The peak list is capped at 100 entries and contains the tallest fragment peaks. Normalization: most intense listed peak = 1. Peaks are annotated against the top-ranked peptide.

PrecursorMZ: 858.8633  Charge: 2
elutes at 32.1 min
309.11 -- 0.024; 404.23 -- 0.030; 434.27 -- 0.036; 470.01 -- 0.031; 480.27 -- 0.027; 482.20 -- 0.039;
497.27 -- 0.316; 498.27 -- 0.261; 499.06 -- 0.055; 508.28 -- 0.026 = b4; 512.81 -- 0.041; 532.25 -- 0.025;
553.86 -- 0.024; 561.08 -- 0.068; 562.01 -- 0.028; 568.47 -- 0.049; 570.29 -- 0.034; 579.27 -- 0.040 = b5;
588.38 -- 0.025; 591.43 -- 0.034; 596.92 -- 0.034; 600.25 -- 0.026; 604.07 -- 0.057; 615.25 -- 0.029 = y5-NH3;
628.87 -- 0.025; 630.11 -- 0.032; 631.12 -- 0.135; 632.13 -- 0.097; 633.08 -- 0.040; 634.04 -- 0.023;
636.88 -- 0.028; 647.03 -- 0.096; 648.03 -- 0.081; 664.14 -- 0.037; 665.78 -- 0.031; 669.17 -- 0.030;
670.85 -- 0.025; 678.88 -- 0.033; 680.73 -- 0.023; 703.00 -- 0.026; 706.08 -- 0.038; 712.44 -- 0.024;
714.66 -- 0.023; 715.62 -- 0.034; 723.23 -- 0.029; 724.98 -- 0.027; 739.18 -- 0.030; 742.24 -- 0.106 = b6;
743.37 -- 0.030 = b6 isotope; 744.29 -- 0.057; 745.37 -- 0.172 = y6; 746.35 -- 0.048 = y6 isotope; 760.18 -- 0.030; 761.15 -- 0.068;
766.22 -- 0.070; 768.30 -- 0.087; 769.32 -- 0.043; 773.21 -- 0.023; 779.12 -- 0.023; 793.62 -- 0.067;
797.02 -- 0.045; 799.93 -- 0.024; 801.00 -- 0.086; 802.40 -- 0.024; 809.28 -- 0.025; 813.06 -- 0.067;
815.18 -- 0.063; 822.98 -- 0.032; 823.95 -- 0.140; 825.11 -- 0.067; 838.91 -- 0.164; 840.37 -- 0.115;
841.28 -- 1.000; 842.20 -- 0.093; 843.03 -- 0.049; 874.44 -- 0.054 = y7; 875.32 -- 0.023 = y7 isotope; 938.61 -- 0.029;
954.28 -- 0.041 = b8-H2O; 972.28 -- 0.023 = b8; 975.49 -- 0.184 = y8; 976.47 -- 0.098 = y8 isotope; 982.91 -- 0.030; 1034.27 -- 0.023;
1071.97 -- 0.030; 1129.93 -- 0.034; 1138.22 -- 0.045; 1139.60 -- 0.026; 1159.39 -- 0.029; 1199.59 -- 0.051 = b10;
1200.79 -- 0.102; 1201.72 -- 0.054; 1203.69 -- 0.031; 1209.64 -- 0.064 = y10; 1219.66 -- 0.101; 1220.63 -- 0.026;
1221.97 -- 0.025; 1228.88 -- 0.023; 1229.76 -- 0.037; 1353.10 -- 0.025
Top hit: EIC[Trioxidation]NAYTELNDPMR
Confidence: 35%

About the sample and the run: The sample material stems from Homo sapiens. Recorded for this sample: strain: HEK293T; material: cells; extract: anti-Flag affinity purification eluate, in-gel tryptic digest. The digestion used trypsin. The instrument in this experiment was Orbitrap Fusion Lumos; ions were fragmented by CID. The fragment scans are low resolution (about ±0.5 m/z).